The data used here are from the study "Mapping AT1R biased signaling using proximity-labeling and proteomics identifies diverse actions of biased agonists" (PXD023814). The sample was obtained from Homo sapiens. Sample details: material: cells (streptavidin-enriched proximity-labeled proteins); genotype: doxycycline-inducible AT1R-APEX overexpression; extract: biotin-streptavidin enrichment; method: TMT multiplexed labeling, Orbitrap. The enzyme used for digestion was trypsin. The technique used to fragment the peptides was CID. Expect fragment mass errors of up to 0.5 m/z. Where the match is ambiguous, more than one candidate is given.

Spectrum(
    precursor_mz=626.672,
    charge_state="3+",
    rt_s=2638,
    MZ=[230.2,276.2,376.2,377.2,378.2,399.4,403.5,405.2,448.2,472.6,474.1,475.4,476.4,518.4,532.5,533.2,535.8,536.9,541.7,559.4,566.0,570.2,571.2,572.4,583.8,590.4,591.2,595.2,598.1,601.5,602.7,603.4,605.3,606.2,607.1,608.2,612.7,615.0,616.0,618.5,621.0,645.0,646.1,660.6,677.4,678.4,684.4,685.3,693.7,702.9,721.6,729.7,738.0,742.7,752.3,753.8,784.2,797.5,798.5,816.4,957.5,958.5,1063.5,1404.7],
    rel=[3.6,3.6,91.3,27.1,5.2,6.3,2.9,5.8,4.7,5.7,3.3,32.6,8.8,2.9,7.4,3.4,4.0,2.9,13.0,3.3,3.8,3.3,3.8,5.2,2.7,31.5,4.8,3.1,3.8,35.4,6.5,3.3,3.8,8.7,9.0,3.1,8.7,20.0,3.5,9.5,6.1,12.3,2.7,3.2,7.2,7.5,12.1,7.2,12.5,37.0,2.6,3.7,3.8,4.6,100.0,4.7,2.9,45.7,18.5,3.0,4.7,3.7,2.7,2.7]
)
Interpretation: [TMT6plex]-LNNLIC[Carbamidomethyl]DESDVK[TMT6plex] (confidence 0.99)
Modifications: a TMT 6/10/11-plex tag on the N-terminus, carbamidomethylation on C6 and a TMT 6/10/11-plex tag on K12
Calculated monoisotopic mass: 1876.9970 Da
Bonds covered: 7 of 11
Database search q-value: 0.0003
Measured neutral mass: 1876.994 Da
Identified fragments:
m/z 376.2: y1
m/z 377.2: y1 13C
m/z 475.4: y2
m/z 476.4: y2 13C
m/z 541.7: y7(2+)
m/z 572.4: y3-18
m/z 590.4: y3
m/z 598.1: y8(2+)
m/z 601.5: b8(2+)
m/z 645.0: b9(2+)
m/z 677.4: y4
m/z 684.4: b4
m/z 752.3: b11(2+)
m/z 797.5: b5
m/z 798.5: b5 13C
m/z 957.5: b6
m/z 958.5: b6 13C
m/z 1404.7: y10-17